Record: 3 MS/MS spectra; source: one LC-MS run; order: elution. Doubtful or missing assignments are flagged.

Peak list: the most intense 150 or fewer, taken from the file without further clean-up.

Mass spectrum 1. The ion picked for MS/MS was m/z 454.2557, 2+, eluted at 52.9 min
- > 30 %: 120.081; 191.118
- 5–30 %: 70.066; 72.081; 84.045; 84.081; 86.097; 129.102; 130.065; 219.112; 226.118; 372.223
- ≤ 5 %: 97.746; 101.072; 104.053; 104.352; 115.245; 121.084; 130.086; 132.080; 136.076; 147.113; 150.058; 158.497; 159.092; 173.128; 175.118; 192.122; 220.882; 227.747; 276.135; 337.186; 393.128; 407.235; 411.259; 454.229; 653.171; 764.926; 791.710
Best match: not identified

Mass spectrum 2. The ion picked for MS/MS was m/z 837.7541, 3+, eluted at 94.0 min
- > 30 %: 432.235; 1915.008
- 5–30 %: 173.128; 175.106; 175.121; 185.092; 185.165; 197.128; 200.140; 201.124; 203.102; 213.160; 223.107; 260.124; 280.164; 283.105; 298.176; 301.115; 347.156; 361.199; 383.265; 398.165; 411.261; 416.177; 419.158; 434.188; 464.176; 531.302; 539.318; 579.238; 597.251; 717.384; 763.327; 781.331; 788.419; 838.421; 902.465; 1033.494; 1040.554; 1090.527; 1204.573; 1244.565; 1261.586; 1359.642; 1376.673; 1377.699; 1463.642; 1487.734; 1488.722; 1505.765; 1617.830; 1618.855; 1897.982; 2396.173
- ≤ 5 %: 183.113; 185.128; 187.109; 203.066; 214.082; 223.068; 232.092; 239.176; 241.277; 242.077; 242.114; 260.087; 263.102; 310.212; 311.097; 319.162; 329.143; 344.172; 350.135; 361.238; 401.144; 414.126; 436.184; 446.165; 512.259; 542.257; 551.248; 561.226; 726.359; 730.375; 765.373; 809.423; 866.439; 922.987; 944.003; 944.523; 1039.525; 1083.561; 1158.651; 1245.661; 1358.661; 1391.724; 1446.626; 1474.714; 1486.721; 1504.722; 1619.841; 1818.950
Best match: QVHEMLKHMQGVEILAAYEER (40%)
Peaks accounted for: [(416.18, "y3-NH3"), (579.24, "y4-NH3"), (175.12, "y1"), (1897.98, "b17-H2O"), (1377.70, "y12"), (200.14, "a2"), (922.99, "b16^2"), (944.00, "y16^2"), (765.37, "b13-H2O^2")]

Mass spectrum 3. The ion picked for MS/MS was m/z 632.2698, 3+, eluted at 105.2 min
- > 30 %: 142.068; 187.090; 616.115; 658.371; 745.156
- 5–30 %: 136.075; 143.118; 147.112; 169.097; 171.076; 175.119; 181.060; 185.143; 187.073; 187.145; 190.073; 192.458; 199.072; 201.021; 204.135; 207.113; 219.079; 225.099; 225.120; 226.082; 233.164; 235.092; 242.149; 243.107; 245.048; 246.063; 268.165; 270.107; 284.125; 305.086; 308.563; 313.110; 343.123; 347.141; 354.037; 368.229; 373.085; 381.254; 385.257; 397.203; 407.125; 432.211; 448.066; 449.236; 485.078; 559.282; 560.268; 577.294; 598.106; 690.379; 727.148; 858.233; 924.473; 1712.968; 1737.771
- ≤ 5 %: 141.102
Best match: no peptide assigned

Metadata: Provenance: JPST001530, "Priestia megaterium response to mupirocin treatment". Sample organism: Priestia megaterium NBRC 15308 = ATCC 14581. enzyme=trypsin. Which instrument? Q Exactive.